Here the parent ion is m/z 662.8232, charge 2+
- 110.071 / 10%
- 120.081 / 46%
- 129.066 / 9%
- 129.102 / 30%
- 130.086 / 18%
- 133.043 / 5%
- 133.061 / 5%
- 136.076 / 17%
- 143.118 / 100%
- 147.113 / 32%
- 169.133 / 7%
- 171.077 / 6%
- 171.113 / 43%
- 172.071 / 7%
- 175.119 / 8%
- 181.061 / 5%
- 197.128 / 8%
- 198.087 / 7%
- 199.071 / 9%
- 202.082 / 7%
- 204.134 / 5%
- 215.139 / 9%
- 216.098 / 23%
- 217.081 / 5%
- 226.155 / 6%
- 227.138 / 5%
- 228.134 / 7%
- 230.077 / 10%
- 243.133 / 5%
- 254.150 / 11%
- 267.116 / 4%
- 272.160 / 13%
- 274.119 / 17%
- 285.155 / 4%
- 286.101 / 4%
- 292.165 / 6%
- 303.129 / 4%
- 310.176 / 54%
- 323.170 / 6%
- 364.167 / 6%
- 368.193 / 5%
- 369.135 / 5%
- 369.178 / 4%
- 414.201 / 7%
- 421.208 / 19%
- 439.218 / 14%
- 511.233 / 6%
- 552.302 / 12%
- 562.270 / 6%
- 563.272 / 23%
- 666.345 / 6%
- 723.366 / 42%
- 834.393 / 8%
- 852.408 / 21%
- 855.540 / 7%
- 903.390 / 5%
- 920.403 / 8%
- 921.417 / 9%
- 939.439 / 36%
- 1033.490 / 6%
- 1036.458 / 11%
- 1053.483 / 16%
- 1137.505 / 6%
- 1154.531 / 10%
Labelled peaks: 147.11 [y1 +K] | 310.18 [y2 +Y] | 439.22 [y3 +E] | 552.30 [y4 +L] | 666.35 [y5 +N] | 723.37 [y6 +G] | 852.41 [y7 +E] | 939.44 [y8 +S] | 1053.48 [y9 +N] | 1154.53 [y10 +T] | 171.11 [b2 +GL] | 272.16 [b3 +T] | 129.10 [y1-H2O] | 130.09 [y1-NH3] | 292.17 [y2-H2O] | 421.21 [y3-H2O] | 834.39 [y7-H2O] | 1036.46 [y9-NH3] | 1137.51 [y10-NH3] | 254.15 [b3-H2O] | 368.19 [b4-H2O] | 369.18 [b4-NH3] | 143.12 [a2] | 172.07 [int. GN] | 197.13 [int. LT-H2O] | 198.09 [int. TN-H2O] | 199.07 [int. SE-H2O] | 202.08 [int. NS] | 215.14 [int. LT] | 216.10 [int. TN] | 217.08 [int. SE] | 228.13 [int. NL] | 243.13 [int. LE] | 285.16 [int. GNL] | 303.13 [int. TNS] | 414.20 [int. EGNL] | 136.08 [imm. Y]
Proposed peptide: GLTNSEGNLEYK (very strong)
PTMs: none | Formula: C56H89N15O22 | Mass error: +0.9 ppm | Explained intensity: 73% | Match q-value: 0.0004 | From protein: Serine/threonine-protein phosphatase 1 regulatory subunit 10 isoform X1 (LOC118273092, A0A9R0DW41) | Position in protein: 168-179 | Precursor neutral mass: 1323.632 Da

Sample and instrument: The study's record names Spodoptera frugiperda and Trichoplusia ni. Recorded for this sample: strain: Sf21; material: cells; extract: tryptic peptides, high pH reversed-phase prefractionated; method: MaxQuant Andromeda peak list, HCD FTMS. Enzyme: trypsin. Fragments with a clear isotope pattern were recalculated as singly charged ions.